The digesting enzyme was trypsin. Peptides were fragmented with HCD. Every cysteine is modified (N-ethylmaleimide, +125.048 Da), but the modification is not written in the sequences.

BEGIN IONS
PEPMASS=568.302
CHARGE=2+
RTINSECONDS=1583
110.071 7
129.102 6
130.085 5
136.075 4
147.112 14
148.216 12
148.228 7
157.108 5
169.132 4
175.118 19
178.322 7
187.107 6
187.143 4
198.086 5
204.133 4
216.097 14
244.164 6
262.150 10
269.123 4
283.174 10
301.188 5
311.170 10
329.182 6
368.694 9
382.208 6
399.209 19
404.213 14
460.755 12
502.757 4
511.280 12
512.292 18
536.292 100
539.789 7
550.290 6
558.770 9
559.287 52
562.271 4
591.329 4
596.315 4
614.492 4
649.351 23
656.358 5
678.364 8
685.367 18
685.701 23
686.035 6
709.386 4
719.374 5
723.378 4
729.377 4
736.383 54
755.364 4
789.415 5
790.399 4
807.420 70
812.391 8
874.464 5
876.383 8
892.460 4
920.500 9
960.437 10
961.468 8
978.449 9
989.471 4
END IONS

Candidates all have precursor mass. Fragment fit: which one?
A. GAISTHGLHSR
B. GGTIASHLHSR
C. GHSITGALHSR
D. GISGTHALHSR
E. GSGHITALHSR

Answer B: GGTIASHLHSR. Per candidate, the matched b and y ions number 10 for A, 15 for B, 7 for C, 7 for D and 7 for E.

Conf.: near certain, 99%
What each peak is: 110.07 imm H | 157.11 y(1)-H2O | 175.12 y(1) | 198.09 b(3)-H2O | 216.10 b(3) | 262.15 y(2) | 301.19 a(4) | 311.17 b(4)-H2O | 329.18 b(4) | 368.69 y(6)++ | 382.21 b(5)-H2O | 399.21 y(3) | 404.21 y(7)++ | 460.76 y(8)++ | 511.28 y(9)++ | 512.29 y(4) | 539.79 y(10)++ | 649.35 y(5) | 736.38 y(6) | 789.42 y(7)-H2O | 790.40 y(7)-NH3 | 807.42 y(7) | 920.50 y(8)